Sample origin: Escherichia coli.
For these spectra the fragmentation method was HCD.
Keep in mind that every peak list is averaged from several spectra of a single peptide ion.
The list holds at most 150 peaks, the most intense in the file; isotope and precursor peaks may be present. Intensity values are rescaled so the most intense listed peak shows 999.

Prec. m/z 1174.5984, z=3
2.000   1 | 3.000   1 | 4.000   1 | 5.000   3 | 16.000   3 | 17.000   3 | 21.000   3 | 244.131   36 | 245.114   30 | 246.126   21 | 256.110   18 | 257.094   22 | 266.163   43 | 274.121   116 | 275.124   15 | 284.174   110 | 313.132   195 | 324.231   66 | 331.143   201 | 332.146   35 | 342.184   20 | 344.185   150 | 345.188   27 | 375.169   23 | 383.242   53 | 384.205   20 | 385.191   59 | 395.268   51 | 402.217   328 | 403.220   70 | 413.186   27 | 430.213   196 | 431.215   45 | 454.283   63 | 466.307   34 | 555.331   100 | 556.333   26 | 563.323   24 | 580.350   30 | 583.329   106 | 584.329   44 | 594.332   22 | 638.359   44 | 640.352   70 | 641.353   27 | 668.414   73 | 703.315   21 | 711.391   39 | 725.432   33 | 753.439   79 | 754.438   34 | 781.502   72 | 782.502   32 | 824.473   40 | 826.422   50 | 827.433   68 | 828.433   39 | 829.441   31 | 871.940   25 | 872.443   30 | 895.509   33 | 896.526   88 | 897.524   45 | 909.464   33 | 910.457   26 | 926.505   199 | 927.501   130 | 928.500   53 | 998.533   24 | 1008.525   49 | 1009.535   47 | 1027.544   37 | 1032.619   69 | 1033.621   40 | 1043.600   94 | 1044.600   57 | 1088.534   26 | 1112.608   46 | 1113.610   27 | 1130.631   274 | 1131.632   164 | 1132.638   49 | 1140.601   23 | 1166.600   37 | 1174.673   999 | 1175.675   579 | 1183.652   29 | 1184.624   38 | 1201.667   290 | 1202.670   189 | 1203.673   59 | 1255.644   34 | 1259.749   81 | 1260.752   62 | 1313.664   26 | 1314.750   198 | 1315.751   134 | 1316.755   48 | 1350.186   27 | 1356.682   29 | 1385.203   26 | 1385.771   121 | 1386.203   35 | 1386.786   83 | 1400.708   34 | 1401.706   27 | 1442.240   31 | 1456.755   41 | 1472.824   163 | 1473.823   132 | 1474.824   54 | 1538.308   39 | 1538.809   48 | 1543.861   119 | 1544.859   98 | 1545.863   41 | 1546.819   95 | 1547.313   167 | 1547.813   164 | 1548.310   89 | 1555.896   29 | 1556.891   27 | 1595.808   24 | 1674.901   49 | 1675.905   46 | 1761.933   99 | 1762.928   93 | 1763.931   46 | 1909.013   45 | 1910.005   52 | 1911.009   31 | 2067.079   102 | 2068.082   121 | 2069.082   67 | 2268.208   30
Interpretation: WSGVPIIAANMDTVGTFSMASALASFDILTAVHK
Confidence: 99%
Formula: C159H249N39O47S2; Monoisotopic mass: 3520.7734 Da; Intensity explained: 61%; Bonds covered: 26 of 33; Taxon: Escherichia coli
Interpreted peaks: 244.131 -> int SGV, 246.126 -> a2+, 256.110 -> b2-H2O+, 266.163 -> y2-H2O+, 274.121 -> b2+, 275.124 -> b2+ iso1, 284.174 -> y2+, 313.132 -> b3-H2O+, 324.231 -> int PII, 331.143 -> b3+, 332.146 -> b3+ iso1, 383.242 -> y3+, 395.268 -> int PIIA, 402.217 -> a4+, 403.220 -> a4+ iso1, 430.213 -> b4+, 431.215 -> b4+ iso1, 454.283 -> y4+, 466.307 -> int PIIAA, 555.331 -> y5+, 556.333 -> y5+ iso1, 580.350 -> int PIIAAN, 640.352 -> b6+, 641.353 -> b6+ iso1, 668.414 -> y6+, 725.432 -> a7+, 753.439 -> b7+, 754.438 -> b7+ iso1, 781.502 -> y7+, 782.502 -> y7+ iso1, 824.473 -> b8+, 895.509 -> b9+, 896.526 -> y8+, 897.524 -> y8+ iso1, 1043.600 -> y9+, 1044.600 -> y9+ iso1, 1112.608 -> y10-H2O+, 1113.610 -> y10-H2O+ iso1, 1130.631 -> y10+, 1131.632 -> y10+ iso1, 1132.638 -> y10+ iso2, 1140.601 -> b11+, 1183.652 -> y11-H2O+, 1201.667 -> y11+, 1202.670 -> y11+ iso1, 1203.673 -> y11+ iso2, 1314.750 -> y12+, 1315.751 -> y12+ iso1, 1316.755 -> y12+ iso2, 1356.682 -> b13+, 1385.203 -> y27++, 1472.824 -> y14+, 1473.823 -> y14+ iso1, 1474.824 -> y14+ iso2, 1538.308 -> y30-NH3++, 1538.809 -> y30-NH3++ iso1, 1543.861 -> y15+, 1544.859 -> y15+ iso1, 1545.863 -> y15+ iso2, 1546.819 -> y30++, 1547.313 -> y30++ iso1, 1547.813 -> y30++ iso2, 1548.310 -> y30++ iso3, 1595.808 -> b16-H2O+, 1674.901 -> y16+, 1675.905 -> y16+ iso1, 1761.933 -> y17+, 1762.928 -> y17+ iso1, 1763.931 -> y17+ iso2, 1909.013 -> y18+, 1910.005 -> y18+ iso1, 1911.009 -> y18+ iso2, 2067.079 -> y20+, 2068.082 -> y20+ iso1, 2069.082 -> y20+ iso2